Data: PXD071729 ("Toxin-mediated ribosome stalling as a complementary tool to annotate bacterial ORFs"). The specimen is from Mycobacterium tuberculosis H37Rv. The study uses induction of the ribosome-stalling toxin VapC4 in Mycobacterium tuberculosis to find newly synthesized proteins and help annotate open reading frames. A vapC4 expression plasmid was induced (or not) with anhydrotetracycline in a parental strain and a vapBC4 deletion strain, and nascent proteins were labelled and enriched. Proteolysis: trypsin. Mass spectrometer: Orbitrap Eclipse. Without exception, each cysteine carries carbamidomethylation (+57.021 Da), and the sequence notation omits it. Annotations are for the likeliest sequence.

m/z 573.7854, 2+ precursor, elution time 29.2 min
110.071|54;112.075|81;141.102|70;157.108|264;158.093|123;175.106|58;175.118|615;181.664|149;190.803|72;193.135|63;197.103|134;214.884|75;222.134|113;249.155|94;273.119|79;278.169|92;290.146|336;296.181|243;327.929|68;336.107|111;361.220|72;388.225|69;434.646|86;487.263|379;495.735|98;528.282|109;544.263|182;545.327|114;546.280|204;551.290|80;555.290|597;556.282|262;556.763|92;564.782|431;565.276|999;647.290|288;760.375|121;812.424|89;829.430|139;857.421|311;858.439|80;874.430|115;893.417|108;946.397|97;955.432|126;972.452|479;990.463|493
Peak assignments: 157.11 [y1-H2O] | 158.09 [y1-NH3] | 175.12 [y1] | 273.12 [y2-NH3] | 290.15 [y2] | 495.74 [y9^2+] | 564.78 [precursor-H2O^2+] | 565.28 [precursor-NH3^2+] | 829.43 [a8] | 857.42 [b8] | 893.42 [y8] | 955.43 [b9-NH3] | 972.45 [b9] | 990.46 [y9]
Possible sequences: {"RPFVNGGEDR": 0.90}
Chemical formula: C48H75N17O16
Calculated mass: 1145.5578 Da
Matched intensity: 50%
Backbone bonds with an ion: 4 of 9
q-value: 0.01
Species: Mycobacterium tuberculosis